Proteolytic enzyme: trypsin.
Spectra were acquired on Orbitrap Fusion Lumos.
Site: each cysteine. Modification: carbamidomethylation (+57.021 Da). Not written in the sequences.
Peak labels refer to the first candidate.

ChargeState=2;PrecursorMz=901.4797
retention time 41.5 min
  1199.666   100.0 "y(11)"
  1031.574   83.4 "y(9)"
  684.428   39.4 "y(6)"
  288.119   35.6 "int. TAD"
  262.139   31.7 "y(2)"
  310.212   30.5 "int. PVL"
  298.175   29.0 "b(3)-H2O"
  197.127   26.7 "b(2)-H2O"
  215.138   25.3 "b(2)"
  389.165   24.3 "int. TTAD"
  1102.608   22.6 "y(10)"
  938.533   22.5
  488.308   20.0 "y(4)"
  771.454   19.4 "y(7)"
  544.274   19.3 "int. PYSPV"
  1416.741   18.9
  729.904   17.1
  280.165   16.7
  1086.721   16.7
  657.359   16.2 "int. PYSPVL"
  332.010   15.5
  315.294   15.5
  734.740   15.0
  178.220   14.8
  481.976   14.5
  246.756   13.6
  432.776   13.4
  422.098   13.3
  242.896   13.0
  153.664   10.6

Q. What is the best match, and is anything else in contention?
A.
#1 ITTADTPAPYSPVLLKD (prob. 99%)